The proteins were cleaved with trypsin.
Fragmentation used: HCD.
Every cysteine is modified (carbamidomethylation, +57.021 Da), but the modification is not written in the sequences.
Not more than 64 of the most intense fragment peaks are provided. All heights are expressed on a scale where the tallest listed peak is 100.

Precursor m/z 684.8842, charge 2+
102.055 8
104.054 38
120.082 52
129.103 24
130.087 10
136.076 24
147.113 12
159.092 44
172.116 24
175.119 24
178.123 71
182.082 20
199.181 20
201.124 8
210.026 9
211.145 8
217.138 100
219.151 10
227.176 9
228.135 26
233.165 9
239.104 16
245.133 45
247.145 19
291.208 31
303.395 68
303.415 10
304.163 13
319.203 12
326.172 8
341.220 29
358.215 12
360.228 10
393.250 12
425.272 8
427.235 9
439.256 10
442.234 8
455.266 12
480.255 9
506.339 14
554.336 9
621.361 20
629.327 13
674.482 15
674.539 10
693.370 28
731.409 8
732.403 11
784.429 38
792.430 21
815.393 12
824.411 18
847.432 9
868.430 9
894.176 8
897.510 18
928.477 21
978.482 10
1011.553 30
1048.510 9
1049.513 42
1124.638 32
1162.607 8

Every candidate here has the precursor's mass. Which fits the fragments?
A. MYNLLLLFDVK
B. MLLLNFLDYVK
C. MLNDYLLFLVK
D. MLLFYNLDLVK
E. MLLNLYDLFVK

It's E: MLLNLYDLFVK.

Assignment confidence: 0.99
Peak labels:
104.05	imm(M)
120.08	imm(F)
129.10	y1-H2O
130.09	y1-NH3
136.08	imm(Y)
147.11	y1
217.14	a2
245.13	b2
341.22	internal-LLN
358.22	b3
360.23	internal-LFV
393.25	y3
506.34	y4
621.36	y5
784.43	y6
897.51	y7
1011.55	y8
1124.64	y9